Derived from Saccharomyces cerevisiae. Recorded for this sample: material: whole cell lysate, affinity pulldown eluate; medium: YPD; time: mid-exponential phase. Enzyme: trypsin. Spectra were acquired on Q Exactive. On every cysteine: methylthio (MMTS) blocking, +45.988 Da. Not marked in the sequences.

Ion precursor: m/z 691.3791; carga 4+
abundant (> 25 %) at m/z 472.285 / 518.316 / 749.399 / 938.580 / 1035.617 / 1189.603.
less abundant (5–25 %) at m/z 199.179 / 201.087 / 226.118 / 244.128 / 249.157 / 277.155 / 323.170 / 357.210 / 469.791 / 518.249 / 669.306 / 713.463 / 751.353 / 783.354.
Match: DKLLNDEEHMLYIIPPQIKPLSR 0.90
Modified residues: none
Elemental formula: C125H204N32O36S
Precursor error: +1.3 ppm
Matched intensity: 73%
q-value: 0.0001
Source protein: 2-(3-amino-3-carboxypropyl)histidine synthase subunit 1 (DPH1, P40487)
Residues: 211-233
Observed mass: 2761.487 Da
Stretches of unproven order: D1-K2, L4-Y12, P16-Q17, I18-K19, P20-R23
Assigned peaks: b2-H2O = 226.118, b2 = 244.128, internal LY-CO = 249.157, internal LY = 277.155, internal PPQ = 323.170, b3 = 357.210, y8^2 = 469.791, y4 = 472.285, y9^2 = 518.316, y6 = 713.463, b12^2 = 751.353, y8 = 938.580, y9 = 1035.617